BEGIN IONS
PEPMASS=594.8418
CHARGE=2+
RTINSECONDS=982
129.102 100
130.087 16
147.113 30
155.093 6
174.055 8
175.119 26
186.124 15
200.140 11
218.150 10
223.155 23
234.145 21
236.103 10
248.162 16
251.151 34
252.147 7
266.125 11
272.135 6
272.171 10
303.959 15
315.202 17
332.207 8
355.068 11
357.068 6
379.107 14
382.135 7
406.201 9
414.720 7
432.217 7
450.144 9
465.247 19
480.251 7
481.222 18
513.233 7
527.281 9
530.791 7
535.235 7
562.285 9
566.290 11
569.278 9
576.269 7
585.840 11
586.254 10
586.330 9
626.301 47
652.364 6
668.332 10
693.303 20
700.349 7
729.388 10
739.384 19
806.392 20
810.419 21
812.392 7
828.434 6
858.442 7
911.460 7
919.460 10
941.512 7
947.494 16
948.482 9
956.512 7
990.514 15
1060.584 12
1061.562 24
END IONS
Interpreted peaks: y1 +K 147.113, y2 +T 248.162, y5 +YQI 652.364, y8 +GTH 947.494, y9 +L 1060.584, y9(2+) 530.791, b7 828.434, b7(2+) 414.720, b8 +I 941.512, y1-H2O 129.102, y1-NH3 130.087, y8-H2O(2+) 465.247, b7-H2O 810.419, prec-H2O(2+) 585.840, prec-NH3(2+) 586.330
Leading candidate: KLGTHYQITK
Est. probability: 0.99
PTMs: none | Elemental formula: C54H89N15O15 | Monoisotopic mass: 1187.6663 Da | Precursor error: +2.3 ppm | Explained intensity: 32% | Bond coverage: 6 of 9 | Protein: Protein O-glucosyltransferase 1 (POGLUT1, Q8NBL1) | Residues whose order the peaks leave open: G3-H5, Y6-Q7
Probable co-eluting peptide: KAAIISAEGDSK, charge 2, m/z 595.33; its peaks: b2 200.140, y2 234.145, y5 535.235, y7 693.303, y8 806.392, y10 990.514

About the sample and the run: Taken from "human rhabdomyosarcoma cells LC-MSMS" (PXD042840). Sampled organism(s): Homo sapiens. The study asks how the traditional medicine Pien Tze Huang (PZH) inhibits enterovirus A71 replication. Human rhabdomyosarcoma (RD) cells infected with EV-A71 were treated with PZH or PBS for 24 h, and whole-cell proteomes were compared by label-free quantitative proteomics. Cells lysed in 8 M urea, reduced, alkylated with iodoacetamide, trypsin digested, C18 desalted; nanoLC on C18 column, Q Exactive HF-X, positive DDA top 40 HCD, m/z 350-1500, label-free. Conditions of this sample: strain: RD cell line; EV-A71 strain H; material: cells; medium: DMEM with 2% FBS; treatment: EV-A71 infection + Pien Tze Huang; dose: 20 µg/mL Pien Tze Huang; MOI 0.01; time: 24 h. Protease used: trypsin. Peptide fragmentation: HCD.